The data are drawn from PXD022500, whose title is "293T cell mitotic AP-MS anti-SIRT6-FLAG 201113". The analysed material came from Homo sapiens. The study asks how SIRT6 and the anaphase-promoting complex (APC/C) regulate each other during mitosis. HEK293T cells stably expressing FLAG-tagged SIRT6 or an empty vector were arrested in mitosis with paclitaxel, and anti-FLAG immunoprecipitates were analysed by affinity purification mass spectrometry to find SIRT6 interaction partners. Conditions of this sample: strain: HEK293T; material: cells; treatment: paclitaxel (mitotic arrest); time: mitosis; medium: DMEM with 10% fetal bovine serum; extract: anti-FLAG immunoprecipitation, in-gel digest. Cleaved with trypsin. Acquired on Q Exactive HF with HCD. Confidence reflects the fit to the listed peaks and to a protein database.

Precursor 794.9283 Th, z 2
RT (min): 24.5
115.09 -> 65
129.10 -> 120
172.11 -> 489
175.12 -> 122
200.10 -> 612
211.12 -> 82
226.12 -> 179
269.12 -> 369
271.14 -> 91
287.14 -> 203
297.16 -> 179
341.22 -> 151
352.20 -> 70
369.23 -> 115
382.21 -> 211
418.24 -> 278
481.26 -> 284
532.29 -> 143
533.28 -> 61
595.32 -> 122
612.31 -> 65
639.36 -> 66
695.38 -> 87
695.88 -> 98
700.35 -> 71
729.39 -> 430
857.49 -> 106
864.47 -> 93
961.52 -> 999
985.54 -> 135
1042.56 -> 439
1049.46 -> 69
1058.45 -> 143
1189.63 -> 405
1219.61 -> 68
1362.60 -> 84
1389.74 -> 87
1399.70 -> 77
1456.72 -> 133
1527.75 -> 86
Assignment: (cam)-AASIFGGAKPVDTAAR 65%
Fragment annotation: 200.10 (b2), 172.11 (a2), 1042.56 (y11), 729.39 (y7), 1189.63 (y12), 269.12 (b3-H2O), 418.24 (y4), 382.21 (b4-H2O), 287.14 (b3), 985.54 (y10), 175.12 (y1), 595.32 (y12++), 695.88 (y14++ isotope), 1389.74 (y14), 695.38 (y14++)